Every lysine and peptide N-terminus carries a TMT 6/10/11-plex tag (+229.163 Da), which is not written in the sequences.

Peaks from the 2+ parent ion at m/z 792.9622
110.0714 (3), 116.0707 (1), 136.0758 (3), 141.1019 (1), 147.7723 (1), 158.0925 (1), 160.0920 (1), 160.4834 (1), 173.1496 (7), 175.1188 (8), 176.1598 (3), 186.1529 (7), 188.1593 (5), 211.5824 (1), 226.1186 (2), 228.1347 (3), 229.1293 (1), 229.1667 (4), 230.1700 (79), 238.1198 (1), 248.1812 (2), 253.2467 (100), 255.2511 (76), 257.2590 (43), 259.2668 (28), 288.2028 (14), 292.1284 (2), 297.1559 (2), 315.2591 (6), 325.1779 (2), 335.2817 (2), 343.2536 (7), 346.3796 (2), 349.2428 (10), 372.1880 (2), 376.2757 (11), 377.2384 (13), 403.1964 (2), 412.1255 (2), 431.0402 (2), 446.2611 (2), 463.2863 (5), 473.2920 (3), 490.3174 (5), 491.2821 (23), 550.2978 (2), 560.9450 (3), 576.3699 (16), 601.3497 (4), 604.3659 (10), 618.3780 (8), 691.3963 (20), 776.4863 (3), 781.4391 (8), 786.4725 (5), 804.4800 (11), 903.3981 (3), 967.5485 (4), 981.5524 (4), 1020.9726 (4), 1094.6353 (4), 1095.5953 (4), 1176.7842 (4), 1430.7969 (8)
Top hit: FNISLYQNK [secure]
Chemical formula: C68[13C]8H119N15[15N]2O19; Mass error: +1.3 ppm; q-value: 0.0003; Protein match: 60S ribosomal export protein NMD3 (KIW84_053505, A0A9D5AGB4); Precursor neutral mass: 1583.910 Da; Residues the ladder does not order: none
Assignments: {"230.1700": "cleaved tag", "491.2821": "b2", "691.3963": "b4", "576.3699": "a3", "377.2384": "b1", "376.2757": "y1", "804.4800": "b5", "604.3659": "b3", "349.2428": "a1", "781.4391": "y4", "618.3780": "y3", "463.2863": "a2", "490.3174": "y2", "786.4725": "b5-H2O", "1094.6353": "y7", "1095.5953": "b7", "967.5485": "b6", "601.3497": "y3-NH3", "981.5524": "y6", "776.4863": "a5", "473.2920": "y2-NH3", "136.0758": "immonium Y"}

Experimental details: Sampled organism(s): Lathyrus oleraceus subsp. oleraceus. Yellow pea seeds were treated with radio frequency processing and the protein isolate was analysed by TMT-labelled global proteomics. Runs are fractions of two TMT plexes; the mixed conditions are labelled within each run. Recorded for this sample: material: seed protein isolate. The peptides come from proteins digested with trypsin. Spectra were acquired on Q Exactive.